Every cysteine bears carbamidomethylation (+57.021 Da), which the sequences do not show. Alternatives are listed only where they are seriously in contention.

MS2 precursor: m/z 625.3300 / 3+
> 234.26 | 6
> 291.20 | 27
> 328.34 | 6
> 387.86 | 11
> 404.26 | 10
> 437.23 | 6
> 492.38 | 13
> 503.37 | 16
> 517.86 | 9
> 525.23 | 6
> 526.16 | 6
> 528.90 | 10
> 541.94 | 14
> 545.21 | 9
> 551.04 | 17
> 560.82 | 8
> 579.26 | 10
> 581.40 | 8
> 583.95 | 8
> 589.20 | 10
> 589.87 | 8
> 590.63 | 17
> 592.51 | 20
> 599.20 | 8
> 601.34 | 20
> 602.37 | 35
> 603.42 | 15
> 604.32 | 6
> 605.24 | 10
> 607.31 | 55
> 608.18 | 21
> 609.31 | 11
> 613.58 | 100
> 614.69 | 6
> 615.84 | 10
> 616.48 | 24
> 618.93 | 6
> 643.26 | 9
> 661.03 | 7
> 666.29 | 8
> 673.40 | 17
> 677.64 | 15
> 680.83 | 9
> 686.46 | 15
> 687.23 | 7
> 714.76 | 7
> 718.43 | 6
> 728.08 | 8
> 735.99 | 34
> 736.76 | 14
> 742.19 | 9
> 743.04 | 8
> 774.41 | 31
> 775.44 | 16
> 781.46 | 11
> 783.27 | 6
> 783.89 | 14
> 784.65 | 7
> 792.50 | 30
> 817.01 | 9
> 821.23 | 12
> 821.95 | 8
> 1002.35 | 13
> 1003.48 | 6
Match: ELANDLDTEVTAVVLGSK [almost certain, 99%]
PTMs: none; Backbone bonds with an ion: 9 of 17; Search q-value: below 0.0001; Protein match: Electron transfer flavoprotein subunit alpha (B2M23_01170, A0A0U3GD27); Protein's organism: Eubacterium limosum; Precursor neutral mass: 1872.968 Da
Fragment ions:
234.26: y2
291.20: y3
404.26: y4
503.37: y5
602.37: y6
673.40: y7
774.41: y8
387.86: y8^2
437.23: y9^2
666.29: y13^2
551.04: b10^2
686.46: b13^2
735.99: b14^2
792.50: b15^2
821.23: b16^2
525.23: b5-H2O
526.16: b5-NH3
492.38: b9-H2O^2
592.51: b11-H2O^2
603.42: y6 M+1
775.44: y8 M+1

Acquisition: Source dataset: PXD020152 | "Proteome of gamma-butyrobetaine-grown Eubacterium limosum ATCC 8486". The origin of the sample is Eubacterium limosum. The sample: strain: ATCC 8486; genome: CP019962.1; material: cells; treatment: gamma-butyrobetaine as growth substrate; dose: 50 mM; medium: defined anaerobic low salt medium. Protein cleavage by trypsin. Instrument | Orbitrap Fusion. Low-resolution MS/MS; allow 0.5 m/z on fragment masses.